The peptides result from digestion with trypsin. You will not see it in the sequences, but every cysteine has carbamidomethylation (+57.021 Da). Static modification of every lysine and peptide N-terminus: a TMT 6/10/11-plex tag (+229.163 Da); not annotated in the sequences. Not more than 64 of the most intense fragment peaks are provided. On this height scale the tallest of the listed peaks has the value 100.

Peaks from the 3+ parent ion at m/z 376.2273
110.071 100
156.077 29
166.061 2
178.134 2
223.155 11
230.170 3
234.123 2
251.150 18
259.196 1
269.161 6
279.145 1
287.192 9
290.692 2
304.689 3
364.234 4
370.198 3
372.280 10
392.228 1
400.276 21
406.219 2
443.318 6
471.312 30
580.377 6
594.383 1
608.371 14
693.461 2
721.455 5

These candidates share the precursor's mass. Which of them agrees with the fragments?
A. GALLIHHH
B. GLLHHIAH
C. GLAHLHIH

C; GLAHLHIH.

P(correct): 99%
Identified fragments:
Imm-H: 110.071
y1: 156.077
whole tag: 230.170
y2-18: 251.150
a1: 259.196
y2: 269.161
b1: 287.192
b4^2: 304.689
internal-LHI: 364.234
a2: 372.280
b2: 400.276
y3: 406.219
a3: 443.318
b3: 471.312
a4: 580.377
b4: 608.371
a5: 693.461
b5: 721.455